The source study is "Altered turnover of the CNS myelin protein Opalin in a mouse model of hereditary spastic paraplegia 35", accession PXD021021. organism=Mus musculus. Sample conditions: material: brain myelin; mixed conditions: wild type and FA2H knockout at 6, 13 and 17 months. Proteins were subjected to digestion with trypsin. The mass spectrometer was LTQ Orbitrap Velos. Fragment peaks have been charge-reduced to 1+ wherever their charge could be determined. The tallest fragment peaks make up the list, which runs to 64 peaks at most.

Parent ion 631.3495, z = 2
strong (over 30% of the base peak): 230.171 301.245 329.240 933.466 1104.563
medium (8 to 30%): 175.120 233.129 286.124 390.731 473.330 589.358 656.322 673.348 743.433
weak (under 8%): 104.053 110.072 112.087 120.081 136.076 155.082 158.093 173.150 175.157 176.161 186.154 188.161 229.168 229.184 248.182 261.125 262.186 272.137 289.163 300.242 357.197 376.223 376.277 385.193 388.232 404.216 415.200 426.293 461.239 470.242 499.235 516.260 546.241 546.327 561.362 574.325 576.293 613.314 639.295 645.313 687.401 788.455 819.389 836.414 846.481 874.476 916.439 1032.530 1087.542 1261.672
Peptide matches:
  (+229.16)-VPYPGMVNR [0.99]
Modifications: a TMT 6/10/11-plex tag on the N-terminus
Elemental formula: C54[13C]4H93N14[15N]O14S
Calculated monoisotopic mass: 1260.6852 Da
Intensity explained: 73%
Backbone bonds with an ion: 8 of 8
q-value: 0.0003
Measured neutral mass: 1260.684 Da
Order not shown by the fragments: none
Assigned peaks:
104.053	imm M
112.087	imm R-NH3
136.076	imm Y
155.082	internal PG
158.093	y1-NH3
175.120	y1
230.171	whole tag
233.129	internal PY-CO
261.125	internal PY
272.137	y2-NH3
286.124	internal PGM
289.163	y2
301.245	a1
329.240	b1
385.193	internal PGMV
388.232	y3
415.200	internal PYPG
426.293	b2
499.235	internal PGMVN
546.241	internal PYPGM
561.362	a3
576.293	y5
589.358	b3
645.313	internal PYPGMV
656.322	y6-NH3
673.348	y6
743.433	b5
819.389	y7-NH3
836.414	y7
846.481	a6
874.476	b6
916.439	y8-NH3
933.466	y8